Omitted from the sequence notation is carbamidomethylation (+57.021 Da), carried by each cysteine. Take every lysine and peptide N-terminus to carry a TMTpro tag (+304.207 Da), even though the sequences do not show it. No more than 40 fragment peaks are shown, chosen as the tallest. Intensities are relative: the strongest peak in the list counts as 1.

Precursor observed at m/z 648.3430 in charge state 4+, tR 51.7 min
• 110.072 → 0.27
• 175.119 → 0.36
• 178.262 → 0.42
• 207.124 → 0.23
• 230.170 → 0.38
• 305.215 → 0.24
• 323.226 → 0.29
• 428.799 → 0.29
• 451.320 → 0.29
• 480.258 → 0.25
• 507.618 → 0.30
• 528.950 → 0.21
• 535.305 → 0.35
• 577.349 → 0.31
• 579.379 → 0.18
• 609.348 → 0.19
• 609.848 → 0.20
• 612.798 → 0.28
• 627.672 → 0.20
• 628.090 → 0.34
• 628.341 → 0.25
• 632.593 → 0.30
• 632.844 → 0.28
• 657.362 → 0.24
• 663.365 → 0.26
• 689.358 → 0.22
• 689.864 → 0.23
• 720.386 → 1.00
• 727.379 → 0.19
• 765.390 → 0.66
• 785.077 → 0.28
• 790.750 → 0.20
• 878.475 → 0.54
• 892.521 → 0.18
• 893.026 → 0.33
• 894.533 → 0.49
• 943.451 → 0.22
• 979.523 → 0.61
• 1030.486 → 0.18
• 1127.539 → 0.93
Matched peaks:
110.072  immonium H
175.119  y1
305.215  tag ion
480.258  y4
609.348  b5^2+
609.848  b5^2+ 13C
689.358  b6^2+
689.864  b6^2+ 13C
765.390  y7
878.475  y8
979.523  y9
Peptide call: KFM(+15.99)ADCPHTIGVEFGTR - confident
Chemical formula: C102[13C]14H182N26[15N]4O32S2
Calculated mass: 2589.3329 Da
Precursor mass error: +3.9 ppm
Intensity explained: 29%
Bond coverage: 7 of 16
Protein's organism: Mus musculus
Measured neutral mass: 2589.343 Da
Order not shown by the fragments: K1-D5, P7-H8, G11-E13, F14-T16

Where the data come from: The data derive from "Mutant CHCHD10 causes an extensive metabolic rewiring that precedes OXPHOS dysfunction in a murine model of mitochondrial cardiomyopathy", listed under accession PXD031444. In terms of species, the sample is from Mus musculus. Sample details: material: heart. Digestion of the proteins employed trypsin. The fragmentation method was HCD, and the measurements were made on Orbitrap Fusion Lumos.